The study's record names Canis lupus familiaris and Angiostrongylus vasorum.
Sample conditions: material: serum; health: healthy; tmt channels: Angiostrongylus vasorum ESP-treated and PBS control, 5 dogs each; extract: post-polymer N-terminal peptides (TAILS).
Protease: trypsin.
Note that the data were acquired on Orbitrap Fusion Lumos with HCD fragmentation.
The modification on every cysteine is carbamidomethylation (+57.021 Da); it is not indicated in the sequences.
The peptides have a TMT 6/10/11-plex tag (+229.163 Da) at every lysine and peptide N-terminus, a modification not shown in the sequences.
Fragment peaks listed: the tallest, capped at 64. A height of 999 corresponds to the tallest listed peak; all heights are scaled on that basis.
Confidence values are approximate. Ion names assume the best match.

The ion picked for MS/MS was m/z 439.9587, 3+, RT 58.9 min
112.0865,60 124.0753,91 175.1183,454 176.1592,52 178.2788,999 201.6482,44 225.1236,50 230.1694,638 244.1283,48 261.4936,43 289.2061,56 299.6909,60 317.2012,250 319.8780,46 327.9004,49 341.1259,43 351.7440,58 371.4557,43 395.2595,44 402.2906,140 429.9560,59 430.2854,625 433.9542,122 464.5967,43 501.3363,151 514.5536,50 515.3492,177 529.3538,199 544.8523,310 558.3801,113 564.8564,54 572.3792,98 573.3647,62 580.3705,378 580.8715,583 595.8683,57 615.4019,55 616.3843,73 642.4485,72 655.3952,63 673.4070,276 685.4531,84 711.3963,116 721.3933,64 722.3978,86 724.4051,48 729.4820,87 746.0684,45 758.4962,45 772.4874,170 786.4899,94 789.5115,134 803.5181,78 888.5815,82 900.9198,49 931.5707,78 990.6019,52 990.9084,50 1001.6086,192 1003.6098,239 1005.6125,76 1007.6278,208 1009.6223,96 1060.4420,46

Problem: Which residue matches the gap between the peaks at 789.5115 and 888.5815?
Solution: Delta = 99.0700; match: valine (V) (residue mass 99.0684).

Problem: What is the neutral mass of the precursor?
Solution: The calculation (m/z − 1.00728) × 3 returns 1316.854 Da.

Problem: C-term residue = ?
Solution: Arginine [R].

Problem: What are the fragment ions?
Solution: 230.1694 = cleaved tag, 430.2854 = b2, 175.1183 = y1, 673.4070 = b5, 317.2012 = b1, 529.3538 = b3, 515.3492 = y2-NH3, 772.4874 = y5-NH3, 501.3363 = y7++, 402.2906 = a2, 789.5115 = y5, 433.9542 = precursor-H2O+++, 572.3792 = b7++, 786.4899 = b6, 685.4531 = y4-NH3, 888.5815 = y6, 616.3843 = b4, 655.3952 = b5-H2O, 112.0865 = Imm-R-NH3, 351.7440 = y4++, 289.2061 = a1, 615.4019 = internal SGLK, 244.1283 = internal VSG, 758.4962 = a6, 395.2595 = y5++

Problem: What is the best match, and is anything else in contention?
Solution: {"SIVSGLKR": 0.99}

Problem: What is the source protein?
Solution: Complement C5 (C5, A0A8I3NVC1, Canis lupus), residues 1207 to 1214; number of other genes with the same peptide: 1.

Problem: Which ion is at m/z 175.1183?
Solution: The annotation at m/z 175.1183 is y1, which stands for the last residue (R), charge 1+.